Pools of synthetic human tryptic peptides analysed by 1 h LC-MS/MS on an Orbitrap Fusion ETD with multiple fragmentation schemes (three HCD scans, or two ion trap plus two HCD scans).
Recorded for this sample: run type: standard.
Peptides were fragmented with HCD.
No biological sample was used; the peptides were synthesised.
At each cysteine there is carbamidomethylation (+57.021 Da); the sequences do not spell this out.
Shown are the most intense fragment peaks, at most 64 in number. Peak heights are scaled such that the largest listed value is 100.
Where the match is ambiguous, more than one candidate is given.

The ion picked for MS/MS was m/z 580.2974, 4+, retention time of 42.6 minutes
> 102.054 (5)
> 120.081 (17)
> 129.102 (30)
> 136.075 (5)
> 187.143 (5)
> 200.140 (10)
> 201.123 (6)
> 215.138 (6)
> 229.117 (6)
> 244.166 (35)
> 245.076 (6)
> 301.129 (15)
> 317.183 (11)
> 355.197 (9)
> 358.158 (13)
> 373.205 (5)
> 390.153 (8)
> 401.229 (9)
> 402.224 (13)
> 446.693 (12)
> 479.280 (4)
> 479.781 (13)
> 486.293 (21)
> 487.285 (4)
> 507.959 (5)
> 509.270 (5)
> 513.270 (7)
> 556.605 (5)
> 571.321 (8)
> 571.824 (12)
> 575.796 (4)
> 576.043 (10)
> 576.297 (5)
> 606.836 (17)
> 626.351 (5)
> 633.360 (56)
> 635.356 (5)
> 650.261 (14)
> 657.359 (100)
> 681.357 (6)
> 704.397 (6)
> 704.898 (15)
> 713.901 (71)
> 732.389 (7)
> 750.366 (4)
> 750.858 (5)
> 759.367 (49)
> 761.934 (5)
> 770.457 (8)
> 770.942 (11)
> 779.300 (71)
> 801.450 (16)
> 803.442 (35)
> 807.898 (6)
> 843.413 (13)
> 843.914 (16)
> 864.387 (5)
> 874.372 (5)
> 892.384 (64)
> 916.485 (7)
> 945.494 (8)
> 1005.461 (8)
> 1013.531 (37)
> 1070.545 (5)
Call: YHGYEELLTAKPDPAFIEPK (confidence 99%)
Explained intensity: 81%
Bonds covered: 15 of 19
Observed mass: 2317.160 Da
Fragment ions:
244.166	y(2)
373.205	y(3)
486.293	y(4)
633.360	y(5)
317.183	y(5)++
704.397	y(6)
801.450	y(7)
401.229	y(7)++
916.485	y(8)
1013.531	y(9)
571.321	y(10)++
606.836	y(11)++
657.359	y(12)++
713.901	y(13)++
301.129	b(2)
650.261	b(5)
779.300	b(6)
390.153	b(6)++
892.384	b(7)
446.693	b(7)++
1005.461	b(8)
759.367	b(13)++
807.898	b(14)++
843.413	b(15)++
129.102	y(1)-H2O
355.197	y(3)-H2O
704.898	y(13)-H2O++
761.934	y(14)-NH3++
874.372	b(7)-H2O
750.366	b(13)-H2O++
750.858	b(13)-NH3++
864.387	a(7)
575.796	p-H2O++++
576.043	p-NH3++++
187.143	int. LT-CO
200.140	int. AK
215.138	int. LT
102.054	imm(E)
120.081	imm(F)
136.075	imm(Y)
576.297	p-NH3++++ 13C
843.914	b(15)++ 13C